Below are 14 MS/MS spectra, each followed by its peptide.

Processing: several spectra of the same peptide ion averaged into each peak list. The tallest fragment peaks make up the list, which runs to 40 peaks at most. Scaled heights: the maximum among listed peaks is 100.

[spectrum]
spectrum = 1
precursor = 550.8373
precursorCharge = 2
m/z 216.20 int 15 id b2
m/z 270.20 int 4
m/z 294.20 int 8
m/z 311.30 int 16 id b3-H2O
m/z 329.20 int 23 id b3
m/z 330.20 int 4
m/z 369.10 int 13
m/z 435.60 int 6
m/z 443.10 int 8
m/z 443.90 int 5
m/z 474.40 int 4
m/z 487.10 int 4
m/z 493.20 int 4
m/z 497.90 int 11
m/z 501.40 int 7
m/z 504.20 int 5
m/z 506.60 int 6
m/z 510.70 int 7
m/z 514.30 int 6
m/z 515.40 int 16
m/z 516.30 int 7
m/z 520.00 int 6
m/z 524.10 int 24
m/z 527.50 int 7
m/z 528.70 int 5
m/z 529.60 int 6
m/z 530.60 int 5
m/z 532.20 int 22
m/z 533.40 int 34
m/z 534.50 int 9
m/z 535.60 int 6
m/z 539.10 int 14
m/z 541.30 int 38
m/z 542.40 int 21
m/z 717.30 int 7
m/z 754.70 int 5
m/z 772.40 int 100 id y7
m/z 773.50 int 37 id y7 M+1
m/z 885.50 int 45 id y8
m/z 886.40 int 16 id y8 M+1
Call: SKLPTVQLSK (90%)

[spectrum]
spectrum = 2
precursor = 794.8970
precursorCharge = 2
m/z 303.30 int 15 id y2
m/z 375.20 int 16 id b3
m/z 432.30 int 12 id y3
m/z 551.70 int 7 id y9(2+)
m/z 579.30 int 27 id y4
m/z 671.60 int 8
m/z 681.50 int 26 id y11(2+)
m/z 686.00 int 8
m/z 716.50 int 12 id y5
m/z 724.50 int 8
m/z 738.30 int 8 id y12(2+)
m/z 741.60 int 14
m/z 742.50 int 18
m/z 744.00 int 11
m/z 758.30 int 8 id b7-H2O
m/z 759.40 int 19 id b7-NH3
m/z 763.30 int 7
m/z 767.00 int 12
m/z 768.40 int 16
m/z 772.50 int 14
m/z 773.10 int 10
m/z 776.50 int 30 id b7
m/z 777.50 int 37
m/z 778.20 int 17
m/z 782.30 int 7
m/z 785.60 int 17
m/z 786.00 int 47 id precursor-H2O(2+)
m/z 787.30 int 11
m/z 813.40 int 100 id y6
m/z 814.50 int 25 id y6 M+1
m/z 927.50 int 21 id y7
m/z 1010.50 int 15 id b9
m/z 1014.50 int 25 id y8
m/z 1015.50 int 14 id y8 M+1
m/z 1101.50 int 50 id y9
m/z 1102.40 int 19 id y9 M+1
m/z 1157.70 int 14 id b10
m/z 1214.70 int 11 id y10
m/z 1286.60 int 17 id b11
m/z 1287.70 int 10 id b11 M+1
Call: LNFLSSNPHFEQR (99%)

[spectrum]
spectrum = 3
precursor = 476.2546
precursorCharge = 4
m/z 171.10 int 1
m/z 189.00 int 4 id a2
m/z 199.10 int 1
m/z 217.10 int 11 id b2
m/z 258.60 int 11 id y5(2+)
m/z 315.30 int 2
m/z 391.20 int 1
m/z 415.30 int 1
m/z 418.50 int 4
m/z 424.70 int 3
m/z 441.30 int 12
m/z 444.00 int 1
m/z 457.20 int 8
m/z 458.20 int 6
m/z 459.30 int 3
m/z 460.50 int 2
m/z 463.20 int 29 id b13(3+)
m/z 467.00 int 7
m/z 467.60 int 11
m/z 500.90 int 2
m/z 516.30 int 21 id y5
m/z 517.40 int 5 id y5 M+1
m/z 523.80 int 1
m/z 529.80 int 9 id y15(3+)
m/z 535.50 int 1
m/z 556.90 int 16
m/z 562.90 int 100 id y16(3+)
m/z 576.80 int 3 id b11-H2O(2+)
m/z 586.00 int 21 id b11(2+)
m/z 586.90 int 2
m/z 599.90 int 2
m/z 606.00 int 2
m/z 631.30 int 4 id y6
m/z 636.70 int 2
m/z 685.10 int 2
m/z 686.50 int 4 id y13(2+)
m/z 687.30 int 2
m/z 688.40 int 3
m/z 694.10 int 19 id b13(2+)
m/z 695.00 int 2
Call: SEVSKPFKPAVTDPSNAK (99%)

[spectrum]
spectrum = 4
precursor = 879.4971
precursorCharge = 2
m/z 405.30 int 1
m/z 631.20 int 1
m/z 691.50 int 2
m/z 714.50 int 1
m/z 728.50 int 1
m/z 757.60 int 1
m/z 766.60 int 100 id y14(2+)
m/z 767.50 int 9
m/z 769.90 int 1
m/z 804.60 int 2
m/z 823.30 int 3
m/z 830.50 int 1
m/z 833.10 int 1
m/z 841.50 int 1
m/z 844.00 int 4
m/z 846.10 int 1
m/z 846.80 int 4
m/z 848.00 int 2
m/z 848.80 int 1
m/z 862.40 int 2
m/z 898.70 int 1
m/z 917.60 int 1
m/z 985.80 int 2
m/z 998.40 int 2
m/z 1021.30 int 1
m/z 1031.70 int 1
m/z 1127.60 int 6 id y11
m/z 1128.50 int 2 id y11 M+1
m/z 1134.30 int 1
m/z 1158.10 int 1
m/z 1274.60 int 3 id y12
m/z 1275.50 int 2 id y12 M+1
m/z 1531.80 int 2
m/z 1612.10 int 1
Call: ILPC[+57.0215]FPLIIESGSALK (99%)

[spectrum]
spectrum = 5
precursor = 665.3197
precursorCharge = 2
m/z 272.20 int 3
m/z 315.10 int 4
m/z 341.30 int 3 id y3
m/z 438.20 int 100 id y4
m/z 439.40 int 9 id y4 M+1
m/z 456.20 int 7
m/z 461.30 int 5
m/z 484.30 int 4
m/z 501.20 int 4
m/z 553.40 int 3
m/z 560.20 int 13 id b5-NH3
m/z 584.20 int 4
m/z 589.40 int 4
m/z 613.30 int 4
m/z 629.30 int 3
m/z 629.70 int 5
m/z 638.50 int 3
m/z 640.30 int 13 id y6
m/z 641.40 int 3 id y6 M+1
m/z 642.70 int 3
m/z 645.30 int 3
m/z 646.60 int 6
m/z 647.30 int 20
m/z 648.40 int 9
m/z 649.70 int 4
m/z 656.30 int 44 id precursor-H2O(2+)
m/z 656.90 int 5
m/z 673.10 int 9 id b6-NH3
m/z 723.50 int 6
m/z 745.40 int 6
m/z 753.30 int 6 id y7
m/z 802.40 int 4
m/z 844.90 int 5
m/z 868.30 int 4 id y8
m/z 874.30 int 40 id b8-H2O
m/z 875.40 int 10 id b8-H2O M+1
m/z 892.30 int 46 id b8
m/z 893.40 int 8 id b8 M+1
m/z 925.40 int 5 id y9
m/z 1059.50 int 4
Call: QFEGDISDPPPK (99%)

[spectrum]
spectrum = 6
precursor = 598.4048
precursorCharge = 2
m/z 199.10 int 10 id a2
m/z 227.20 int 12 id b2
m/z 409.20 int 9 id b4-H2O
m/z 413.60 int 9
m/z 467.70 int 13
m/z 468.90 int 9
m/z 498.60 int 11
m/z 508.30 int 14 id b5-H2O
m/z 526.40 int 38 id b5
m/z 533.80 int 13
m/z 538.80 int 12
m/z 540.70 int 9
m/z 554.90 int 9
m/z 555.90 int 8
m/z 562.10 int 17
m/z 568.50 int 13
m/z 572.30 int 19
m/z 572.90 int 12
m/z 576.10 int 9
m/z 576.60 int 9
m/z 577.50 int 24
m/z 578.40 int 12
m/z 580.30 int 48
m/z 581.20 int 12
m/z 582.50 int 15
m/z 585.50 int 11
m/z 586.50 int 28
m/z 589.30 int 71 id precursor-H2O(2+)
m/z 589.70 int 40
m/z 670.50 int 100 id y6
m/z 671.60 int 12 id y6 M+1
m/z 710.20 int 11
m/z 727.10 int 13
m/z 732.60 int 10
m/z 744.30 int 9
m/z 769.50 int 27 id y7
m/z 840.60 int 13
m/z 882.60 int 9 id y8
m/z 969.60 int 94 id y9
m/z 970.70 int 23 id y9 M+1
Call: LISLVPSLLLK (99%)

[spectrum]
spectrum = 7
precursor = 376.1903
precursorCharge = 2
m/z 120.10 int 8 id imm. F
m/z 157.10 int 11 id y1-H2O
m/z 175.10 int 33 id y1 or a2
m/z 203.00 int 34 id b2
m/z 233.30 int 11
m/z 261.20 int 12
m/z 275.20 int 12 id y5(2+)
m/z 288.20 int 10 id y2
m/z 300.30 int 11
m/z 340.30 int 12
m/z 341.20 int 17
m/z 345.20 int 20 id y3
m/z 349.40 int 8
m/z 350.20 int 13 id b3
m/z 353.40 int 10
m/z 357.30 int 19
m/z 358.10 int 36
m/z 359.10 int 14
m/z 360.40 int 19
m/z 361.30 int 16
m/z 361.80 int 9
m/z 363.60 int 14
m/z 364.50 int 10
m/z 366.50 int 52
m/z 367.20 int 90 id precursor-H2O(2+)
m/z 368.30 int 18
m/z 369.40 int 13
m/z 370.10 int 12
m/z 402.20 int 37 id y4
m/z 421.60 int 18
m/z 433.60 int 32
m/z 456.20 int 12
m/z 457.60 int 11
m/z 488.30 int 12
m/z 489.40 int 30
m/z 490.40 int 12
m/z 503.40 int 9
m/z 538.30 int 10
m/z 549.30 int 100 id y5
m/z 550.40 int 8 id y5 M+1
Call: SDFGGLR (98%)

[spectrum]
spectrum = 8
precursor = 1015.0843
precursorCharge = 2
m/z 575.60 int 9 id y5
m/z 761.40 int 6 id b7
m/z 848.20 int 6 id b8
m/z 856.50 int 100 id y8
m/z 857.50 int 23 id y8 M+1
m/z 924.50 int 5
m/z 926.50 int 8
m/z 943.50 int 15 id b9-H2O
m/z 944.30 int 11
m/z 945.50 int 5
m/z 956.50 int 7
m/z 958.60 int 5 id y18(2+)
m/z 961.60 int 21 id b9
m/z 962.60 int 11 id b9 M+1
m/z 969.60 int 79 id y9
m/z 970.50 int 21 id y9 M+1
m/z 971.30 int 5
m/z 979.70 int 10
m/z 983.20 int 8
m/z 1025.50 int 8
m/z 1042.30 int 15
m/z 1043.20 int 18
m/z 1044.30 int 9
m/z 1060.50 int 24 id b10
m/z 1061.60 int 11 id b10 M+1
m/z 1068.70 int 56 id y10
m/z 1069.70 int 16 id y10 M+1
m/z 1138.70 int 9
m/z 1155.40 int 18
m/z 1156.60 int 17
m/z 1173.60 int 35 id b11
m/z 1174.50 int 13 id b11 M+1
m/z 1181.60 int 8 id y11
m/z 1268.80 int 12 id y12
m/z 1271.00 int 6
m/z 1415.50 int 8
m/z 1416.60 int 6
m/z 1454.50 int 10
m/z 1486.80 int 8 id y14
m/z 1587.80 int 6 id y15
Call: LTNLTAM[+15.9949]SLVLPAISEIVK (99%)

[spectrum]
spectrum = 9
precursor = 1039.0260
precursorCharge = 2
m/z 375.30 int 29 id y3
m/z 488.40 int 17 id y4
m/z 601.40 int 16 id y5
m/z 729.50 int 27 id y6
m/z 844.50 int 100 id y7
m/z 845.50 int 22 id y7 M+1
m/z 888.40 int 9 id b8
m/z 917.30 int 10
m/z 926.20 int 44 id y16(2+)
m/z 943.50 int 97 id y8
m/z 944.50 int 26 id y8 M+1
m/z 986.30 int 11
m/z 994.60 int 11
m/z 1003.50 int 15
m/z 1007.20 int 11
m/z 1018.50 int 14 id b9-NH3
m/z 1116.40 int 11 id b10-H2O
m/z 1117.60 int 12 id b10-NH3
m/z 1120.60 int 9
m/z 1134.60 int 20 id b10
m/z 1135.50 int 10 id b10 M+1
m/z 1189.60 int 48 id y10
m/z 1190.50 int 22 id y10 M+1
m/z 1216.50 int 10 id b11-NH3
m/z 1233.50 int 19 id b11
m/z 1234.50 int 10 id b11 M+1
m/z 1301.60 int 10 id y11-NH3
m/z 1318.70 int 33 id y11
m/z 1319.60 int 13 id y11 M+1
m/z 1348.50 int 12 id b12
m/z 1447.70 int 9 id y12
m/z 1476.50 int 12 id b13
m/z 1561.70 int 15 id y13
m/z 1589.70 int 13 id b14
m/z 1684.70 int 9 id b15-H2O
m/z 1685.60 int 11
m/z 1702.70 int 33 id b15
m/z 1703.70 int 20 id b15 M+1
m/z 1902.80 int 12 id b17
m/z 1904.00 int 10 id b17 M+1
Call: LISSDNEEFVVDQLIAER (99%)

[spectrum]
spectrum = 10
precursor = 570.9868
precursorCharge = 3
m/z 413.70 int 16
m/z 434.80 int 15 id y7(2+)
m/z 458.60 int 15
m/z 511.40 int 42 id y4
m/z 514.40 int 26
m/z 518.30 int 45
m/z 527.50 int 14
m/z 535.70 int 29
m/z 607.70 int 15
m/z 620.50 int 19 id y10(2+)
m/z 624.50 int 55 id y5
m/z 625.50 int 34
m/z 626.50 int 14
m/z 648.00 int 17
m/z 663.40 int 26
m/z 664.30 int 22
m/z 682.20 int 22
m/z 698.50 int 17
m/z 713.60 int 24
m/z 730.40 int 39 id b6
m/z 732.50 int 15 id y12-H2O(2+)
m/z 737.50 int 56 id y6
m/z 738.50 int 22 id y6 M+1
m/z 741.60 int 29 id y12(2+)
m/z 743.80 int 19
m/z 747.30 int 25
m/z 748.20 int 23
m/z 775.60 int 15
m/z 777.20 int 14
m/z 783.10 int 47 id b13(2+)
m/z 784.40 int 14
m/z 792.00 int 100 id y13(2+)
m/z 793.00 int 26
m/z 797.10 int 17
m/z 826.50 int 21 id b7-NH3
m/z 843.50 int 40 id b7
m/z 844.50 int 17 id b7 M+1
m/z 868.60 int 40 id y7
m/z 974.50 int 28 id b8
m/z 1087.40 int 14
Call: KTELEEIMLLNLHK (99%)

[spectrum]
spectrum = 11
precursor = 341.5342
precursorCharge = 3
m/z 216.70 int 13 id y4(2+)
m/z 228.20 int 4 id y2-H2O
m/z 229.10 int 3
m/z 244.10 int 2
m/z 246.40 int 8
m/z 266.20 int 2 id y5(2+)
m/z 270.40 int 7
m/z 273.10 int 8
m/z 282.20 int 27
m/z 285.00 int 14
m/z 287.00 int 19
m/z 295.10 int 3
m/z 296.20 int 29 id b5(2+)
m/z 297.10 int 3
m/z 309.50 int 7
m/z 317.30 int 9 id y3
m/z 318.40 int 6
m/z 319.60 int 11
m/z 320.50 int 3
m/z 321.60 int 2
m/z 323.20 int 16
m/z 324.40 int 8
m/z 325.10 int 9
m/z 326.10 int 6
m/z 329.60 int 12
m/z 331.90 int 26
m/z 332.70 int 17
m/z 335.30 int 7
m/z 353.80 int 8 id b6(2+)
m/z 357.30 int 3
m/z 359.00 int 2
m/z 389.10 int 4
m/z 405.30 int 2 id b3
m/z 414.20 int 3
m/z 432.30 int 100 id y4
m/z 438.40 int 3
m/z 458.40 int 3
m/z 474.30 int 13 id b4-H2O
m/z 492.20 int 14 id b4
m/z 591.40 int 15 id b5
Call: KLYSVDAVK (99%)

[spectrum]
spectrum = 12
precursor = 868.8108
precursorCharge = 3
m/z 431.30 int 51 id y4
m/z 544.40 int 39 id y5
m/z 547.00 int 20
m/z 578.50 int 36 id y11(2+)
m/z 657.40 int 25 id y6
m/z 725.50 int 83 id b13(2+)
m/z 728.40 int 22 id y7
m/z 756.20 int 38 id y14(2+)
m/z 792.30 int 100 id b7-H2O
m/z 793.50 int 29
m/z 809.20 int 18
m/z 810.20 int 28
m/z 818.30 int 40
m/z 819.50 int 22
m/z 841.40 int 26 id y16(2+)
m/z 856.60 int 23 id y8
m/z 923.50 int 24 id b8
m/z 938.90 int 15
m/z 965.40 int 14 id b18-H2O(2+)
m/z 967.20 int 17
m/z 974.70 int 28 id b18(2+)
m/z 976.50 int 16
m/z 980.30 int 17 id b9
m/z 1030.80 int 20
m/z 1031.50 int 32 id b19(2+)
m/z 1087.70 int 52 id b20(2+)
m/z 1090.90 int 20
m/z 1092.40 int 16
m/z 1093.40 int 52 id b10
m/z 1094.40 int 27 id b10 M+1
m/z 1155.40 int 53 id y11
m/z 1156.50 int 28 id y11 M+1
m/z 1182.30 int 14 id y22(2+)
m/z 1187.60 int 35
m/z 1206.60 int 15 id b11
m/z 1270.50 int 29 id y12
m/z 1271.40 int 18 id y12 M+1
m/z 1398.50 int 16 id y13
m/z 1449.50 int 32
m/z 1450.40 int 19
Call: IQKDPEVLGILQDPAMQAILGQAR (99%)

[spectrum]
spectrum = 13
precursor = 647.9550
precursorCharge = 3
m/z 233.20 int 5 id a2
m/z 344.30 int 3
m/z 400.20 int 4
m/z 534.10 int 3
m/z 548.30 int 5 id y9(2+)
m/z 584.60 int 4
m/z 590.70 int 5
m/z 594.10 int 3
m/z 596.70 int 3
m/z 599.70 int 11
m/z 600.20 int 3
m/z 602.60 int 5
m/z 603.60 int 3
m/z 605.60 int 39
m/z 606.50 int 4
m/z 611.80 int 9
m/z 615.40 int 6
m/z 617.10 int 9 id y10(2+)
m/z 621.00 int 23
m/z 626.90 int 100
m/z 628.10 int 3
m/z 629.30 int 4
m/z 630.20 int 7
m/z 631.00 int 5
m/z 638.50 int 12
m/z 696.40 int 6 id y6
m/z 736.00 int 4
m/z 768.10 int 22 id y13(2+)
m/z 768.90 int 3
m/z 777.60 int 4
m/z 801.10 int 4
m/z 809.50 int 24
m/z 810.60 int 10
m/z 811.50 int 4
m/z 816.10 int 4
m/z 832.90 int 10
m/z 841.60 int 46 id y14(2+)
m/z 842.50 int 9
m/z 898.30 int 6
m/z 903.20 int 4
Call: M[+15.9949]IM[+15.9949]SNTHM[+15.9949]HDSTTIFK (90%)

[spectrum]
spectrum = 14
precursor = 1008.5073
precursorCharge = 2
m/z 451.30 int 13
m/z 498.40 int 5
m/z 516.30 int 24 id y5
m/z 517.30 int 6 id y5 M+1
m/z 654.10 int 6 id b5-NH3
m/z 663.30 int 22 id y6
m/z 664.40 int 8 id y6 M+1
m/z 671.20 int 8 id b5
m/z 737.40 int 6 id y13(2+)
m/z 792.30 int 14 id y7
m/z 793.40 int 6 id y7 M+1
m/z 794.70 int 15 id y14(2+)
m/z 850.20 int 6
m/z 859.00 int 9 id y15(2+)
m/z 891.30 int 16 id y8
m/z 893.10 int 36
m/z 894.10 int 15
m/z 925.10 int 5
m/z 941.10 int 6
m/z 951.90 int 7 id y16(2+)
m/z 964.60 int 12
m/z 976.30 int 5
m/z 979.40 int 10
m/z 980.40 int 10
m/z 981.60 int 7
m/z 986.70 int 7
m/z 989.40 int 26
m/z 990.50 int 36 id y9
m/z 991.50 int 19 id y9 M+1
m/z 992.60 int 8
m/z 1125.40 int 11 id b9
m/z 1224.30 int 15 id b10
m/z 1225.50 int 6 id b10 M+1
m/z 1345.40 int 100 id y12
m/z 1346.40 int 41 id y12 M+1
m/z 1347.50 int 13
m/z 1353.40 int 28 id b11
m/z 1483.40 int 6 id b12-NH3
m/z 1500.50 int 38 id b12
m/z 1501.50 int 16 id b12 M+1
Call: LWENKPEEVVEFPSQGK (99%)

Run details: Species: Schizosaccharomyces pombe. The peptide ions were fragmented by CID. The fragment scans are low resolution (about ±0.5 m/z).